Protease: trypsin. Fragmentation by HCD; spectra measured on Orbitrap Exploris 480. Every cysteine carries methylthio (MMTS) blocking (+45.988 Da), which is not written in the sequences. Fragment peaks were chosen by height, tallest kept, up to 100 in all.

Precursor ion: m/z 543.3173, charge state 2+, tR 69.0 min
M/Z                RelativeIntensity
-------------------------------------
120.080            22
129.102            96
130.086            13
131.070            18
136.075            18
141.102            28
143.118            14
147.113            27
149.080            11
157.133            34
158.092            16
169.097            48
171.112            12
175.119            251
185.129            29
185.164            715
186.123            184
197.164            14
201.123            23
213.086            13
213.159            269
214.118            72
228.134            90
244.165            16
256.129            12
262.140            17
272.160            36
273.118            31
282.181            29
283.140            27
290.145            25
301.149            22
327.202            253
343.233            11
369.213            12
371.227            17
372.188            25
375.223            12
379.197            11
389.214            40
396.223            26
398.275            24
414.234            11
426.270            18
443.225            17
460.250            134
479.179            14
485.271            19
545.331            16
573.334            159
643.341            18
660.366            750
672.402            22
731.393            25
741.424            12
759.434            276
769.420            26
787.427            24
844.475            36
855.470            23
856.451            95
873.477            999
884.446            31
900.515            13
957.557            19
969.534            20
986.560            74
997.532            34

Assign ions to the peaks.
175.12 y(1), 290.15 y(2), 389.21 y(3), 460.25 y(4), 573.33 y(5), 660.37 y(6), 759.43 y(7), 873.48 y(8), 986.56 y(9), 213.16 b(2), 327.20 b(3), 426.27 b(4), 158.09 y(1)-NH3, 273.12 y(2)-NH3, 372.19 y(3)-NH3, 443.23 y(4)-NH3, 643.34 y(6)-NH3, 741.42 y(7)-H2O, 855.47 y(8)-H2O, 856.45 y(8)-NH3, 969.53 y(9)-NH3, 485.27 y(9)-NH3²⁺, 185.16 a(2), 398.28 a(4), 143.12 internal AV-CO, 157.13 internal LA-CO, 171.11 internal AV, 185.13 internal LA, 186.12 internal NV-CO, 201.12 internal SL, 214.12 internal NV, 228.13 internal IN, 272.16 internal SLA, 283.14 internal NVS-H2O, 301.15 internal NVS, 371.23 internal VSLA, 414.23 internal INVS

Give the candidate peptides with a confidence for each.
VINVSLAVDR (confidence 0.99)

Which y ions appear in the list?
y1, y2, y3, y4, y5, y6, y7, y8 and y9.

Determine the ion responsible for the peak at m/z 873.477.
Ion y(8) is the peak at m/z 873.477: the last 8 residues (NVSLAVDR), charge 1+.